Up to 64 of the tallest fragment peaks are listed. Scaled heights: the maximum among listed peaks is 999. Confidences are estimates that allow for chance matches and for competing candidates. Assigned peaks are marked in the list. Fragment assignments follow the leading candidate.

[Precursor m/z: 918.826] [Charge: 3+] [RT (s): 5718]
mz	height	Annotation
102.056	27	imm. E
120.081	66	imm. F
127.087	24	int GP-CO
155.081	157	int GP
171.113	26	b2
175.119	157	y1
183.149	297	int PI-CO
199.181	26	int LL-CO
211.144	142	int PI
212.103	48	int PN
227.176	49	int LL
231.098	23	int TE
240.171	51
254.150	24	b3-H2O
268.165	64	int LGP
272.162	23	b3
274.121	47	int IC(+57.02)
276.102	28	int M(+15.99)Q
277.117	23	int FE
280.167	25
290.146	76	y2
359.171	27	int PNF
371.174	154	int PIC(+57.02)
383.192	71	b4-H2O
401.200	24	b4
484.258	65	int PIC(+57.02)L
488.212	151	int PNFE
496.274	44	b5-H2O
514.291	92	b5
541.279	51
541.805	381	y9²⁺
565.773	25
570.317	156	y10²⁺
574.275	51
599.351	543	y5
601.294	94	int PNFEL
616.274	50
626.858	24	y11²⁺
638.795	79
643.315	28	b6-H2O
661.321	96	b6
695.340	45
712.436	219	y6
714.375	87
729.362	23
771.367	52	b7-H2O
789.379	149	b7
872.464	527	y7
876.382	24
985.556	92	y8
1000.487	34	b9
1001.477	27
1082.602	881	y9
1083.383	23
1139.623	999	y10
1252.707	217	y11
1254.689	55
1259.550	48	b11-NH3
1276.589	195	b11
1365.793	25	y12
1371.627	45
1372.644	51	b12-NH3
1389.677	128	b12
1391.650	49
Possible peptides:
1. GLTELM(+15.99)QPNFELLLGPIC(+57.02)LPLVDR: 99%
Calculated mass: 2753.4496 Da; Matched intensity: 91%; Backbone bonds with an ion: 18 of 23; Source protein: Mitogen-activated protein kinase kinase kinase 5 (MAP3K5, Q99683); Location: 233-256; Taxon: Homo sapiens; Measured neutral mass: 2753.456 Da; Residues whose order the peaks leave open: G1-L2, P8-N9, F10-E11, P20-V22

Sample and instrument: The sample derives from Homo sapiens. Recorded for this sample: tag: FLAG. Digestion enzyme: trypsin. Ion dissociation was performed by HCD.